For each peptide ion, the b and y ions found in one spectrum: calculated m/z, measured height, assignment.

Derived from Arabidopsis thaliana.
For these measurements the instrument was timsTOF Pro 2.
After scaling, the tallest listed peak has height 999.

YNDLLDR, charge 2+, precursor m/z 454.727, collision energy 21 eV
(290.146,999) (y2)
(393.140,452) (b3)
(403.230,878) (y3)
(516.314,675) (y4)
(631.341,398) (y5)
(745.384,540) (y6)

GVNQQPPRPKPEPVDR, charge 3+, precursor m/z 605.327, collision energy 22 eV
(399.199,281) (b4)
(486.267,524) (y4)
(624.310,649) (b6)
(644.362,999) (y11²⁺)
(772.421,624) (y13²⁺)
(829.442,674) (y14²⁺)

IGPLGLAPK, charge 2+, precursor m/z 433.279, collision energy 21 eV
(438.271,212) (b5)
(485.308,725) (y5)
(598.392,678) (y6)
(695.445,999) (y7)
(752.466,476) (y8)

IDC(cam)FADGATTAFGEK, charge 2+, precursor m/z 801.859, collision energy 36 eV
(389.149,413) (b3)
(536.217,378) (b4)
(551.282,430) (y5)
(607.254,326) (b5)
(652.330,308) (y6)
(722.281,352) (b6)
(753.378,456) (y7)
(824.415,378) (y8)
(881.436,513) (y9)
(996.463,191) (y10)
(1067.500,48) (y11)
(1214.569,999) (y12)
(1489.626,169) (y14)

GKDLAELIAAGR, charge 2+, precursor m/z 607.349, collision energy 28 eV
(374.215,610) (y4)
(487.299,841) (y5)
(600.383,558) (y6)
(729.425,579) (y7)
(800.462,999) (y8)
(913.547,410) (y9)
(1028.573,536) (y10)